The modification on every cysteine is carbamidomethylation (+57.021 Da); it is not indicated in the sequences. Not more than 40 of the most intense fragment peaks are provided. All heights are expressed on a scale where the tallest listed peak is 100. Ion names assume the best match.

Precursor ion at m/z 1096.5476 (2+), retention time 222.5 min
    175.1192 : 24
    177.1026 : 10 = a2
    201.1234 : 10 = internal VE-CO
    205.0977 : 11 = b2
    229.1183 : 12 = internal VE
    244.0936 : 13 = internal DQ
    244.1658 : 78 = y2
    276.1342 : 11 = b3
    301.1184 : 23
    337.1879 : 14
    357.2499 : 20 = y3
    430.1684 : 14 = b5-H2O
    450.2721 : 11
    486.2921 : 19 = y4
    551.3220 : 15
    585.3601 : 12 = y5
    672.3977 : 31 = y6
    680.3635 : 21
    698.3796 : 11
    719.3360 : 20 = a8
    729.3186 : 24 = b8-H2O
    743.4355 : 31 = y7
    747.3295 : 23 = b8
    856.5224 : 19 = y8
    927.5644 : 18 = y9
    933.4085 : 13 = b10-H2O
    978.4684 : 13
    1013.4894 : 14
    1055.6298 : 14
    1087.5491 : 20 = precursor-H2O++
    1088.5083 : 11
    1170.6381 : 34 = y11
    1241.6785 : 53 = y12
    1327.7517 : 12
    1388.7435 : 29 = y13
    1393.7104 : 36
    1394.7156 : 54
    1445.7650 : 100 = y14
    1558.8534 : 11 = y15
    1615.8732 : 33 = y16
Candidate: GFAGDEGLGFADQALASVELPK (confidence 99%)
Modified residues: none
Elemental formula: C98H150N24O33
Calculated mass: 2191.0797 Da
Mass error: +0.4 ppm
Share of listed intensity explained: 71%
Backbone bonds with an ion: 16 of 21
Residues whose order the peaks leave open: G1-F2, G4-E6, D12-Q13, P21-K22

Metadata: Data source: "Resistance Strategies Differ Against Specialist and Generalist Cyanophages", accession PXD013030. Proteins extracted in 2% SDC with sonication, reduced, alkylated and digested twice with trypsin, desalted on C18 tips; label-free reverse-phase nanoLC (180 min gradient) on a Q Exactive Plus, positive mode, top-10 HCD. Protease for the digest: trypsin. Frag. method: HCD.